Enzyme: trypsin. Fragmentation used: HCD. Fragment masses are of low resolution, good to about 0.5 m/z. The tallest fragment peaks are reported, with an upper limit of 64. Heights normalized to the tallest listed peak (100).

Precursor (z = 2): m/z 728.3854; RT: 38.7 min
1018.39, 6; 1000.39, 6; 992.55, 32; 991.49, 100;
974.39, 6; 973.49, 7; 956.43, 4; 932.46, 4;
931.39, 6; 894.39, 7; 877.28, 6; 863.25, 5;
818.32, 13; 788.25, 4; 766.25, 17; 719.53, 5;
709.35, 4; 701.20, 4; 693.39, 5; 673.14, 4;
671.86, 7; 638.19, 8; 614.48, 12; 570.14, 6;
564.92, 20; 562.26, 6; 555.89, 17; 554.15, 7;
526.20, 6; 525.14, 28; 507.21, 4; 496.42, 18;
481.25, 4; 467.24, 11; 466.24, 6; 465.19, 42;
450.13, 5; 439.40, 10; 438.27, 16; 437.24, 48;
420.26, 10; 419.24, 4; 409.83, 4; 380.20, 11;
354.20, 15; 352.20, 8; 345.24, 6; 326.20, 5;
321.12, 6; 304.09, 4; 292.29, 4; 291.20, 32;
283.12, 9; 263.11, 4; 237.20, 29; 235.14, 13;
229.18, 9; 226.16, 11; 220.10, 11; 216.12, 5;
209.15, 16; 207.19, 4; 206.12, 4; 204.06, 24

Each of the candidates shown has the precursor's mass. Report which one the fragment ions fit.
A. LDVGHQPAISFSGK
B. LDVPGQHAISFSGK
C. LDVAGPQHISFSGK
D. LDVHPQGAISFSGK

D, which is LDVHPQGAISFSGK.

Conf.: 99%
What each peak is: y2 204.06, y3 291.20, y5 525.14, y6 638.19, y7 709.35, y8 766.25, y9 894.39, y10 991.49, y10^2 496.42, y11^2 564.92, y12^2 614.48, y13^2 671.86, b2 229.18, b4 465.19, b5 562.26, b8 818.32, b9 931.39, b10 1018.39, y4-H2O 420.26, y5-H2O 507.21, y10-H2O 973.49, y11-H2O^2 555.89, b6-NH3 673.14, b10-H2O 1000.39, a4 437.24, b4 M+1 466.24, y5 M+1 526.20, b9 M+1 932.46, y10 M+1 992.55